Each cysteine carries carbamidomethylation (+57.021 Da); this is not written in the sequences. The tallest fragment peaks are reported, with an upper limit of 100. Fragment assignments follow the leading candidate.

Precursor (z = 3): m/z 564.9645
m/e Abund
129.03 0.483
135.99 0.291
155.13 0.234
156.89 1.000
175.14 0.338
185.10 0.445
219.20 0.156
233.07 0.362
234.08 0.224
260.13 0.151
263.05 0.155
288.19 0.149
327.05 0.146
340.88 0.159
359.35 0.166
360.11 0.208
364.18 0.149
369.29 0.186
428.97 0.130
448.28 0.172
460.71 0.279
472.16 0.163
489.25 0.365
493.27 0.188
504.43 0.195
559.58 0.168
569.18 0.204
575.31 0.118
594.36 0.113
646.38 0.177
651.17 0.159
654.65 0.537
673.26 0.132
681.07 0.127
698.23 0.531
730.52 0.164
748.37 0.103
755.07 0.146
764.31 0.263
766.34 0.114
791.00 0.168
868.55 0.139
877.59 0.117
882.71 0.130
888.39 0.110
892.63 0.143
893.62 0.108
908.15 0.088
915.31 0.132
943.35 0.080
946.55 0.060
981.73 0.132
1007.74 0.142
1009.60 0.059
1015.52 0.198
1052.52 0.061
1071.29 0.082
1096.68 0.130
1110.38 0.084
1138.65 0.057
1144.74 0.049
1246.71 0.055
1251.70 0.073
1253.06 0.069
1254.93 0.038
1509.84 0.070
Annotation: 175.14 y1 +R; 288.19 y2 +L; 359.35 y3 +A; 651.17 y5 +YE; 764.31 y6 +L; 892.63 y7 +K; 1007.74 y8 +D; 504.43 y8++; 569.18 y9++ +E; 1251.70 y10 +D; 654.65 y11++ +G; 698.23 y12++ +S; 755.07 y13++ +L; 185.10 b2 +AL; 594.36 b11-H2O++; 156.89 a2 or y1-H2O; 135.99 imm(Y)
Proposed sequence: ALLSGDEDKLYEALR [confident]
PTMs: none | Molecular formula: C74H121N19O26 | Theoretical neutral mass: 1691.8730 Da | Mass error: -0.8 ppm | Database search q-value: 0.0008 | Protein: Ras GTPase-activating-like protein IQGAP1 isoform X1 (iqgap1, A0AC58FXE0) | Protein positions: 314-328 | Taxon: Danio rerio | Observed mass: 1691.872 Da

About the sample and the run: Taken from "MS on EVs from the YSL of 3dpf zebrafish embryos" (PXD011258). Organism: Danio rerio. The proteins underwent trypsin digestion. Precursors were fragmented using HCD; instrument: LTQ Orbitrap. Low-resolution MS/MS; allow 0.5 m/z on fragment masses.